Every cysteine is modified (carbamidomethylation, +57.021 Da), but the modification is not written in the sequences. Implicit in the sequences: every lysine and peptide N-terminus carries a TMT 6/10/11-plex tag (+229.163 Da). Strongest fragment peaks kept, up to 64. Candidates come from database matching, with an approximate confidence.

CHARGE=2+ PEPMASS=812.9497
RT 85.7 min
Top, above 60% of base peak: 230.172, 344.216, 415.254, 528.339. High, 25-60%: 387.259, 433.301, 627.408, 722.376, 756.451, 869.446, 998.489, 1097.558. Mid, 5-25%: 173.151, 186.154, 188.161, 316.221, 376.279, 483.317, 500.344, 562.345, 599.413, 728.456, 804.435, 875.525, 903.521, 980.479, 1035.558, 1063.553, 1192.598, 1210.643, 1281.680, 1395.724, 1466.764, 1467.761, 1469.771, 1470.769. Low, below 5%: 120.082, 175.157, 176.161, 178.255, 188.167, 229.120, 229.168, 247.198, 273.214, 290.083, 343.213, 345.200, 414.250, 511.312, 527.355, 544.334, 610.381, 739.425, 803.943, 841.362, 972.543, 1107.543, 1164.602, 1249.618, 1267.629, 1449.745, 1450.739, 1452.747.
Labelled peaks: {"376.28": "y1", "433.30": "y2", "562.35": "y3", "722.38": "y4", "869.45": "y5", "998.49": "y6", "1097.56": "y7", "1210.64": "y8", "1281.68": "y9", "344.22": "b1", "415.25": "b2", "528.34": "b3", "627.41": "b4", "756.45": "b5", "903.52": "b6", "1063.55": "b7", "1192.60": "b8", "1249.62": "b9", "544.33": "y3-H2O", "980.48": "y6-H2O", "511.31": "b3-NH3", "610.38": "b4-NH3", "739.43": "b5-NH3", "316.22": "a1", "387.26": "a2", "500.34": "a3", "599.41": "a4", "728.46": "a5", "875.53": "a6", "1035.56": "a7", "1164.60": "a8", "803.94": "prec-H2O++", "804.44": "prec-NH3++", "229.12": "internal VE", "290.08": "internal CE", "120.08": "imm. F", "230.17": "whole tag"}
Proposed peptide: NAIVEFCEGK (99%)
Modified residues: only the fixed ones; Explained intensity: 85%; Bonds covered: 9 of 9; From protein: Uncharacterized protein (Dhaf_3720, B8FRH6); Residues: 129-138; Peptide ends: one end was not made by the enzyme; Order taken from the database: none

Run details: This sample is of Desulfitobacterium hafniense DCB-2 origin. Recorded for this sample: strain: DCB-2; material: cells; extract: OFF-Gel peptide fraction; fraction: 02. Cleavage enzyme: trypsin. The mass spectrometer used was Orbitrap Fusion Lumos, with HCD as the fragmentation method.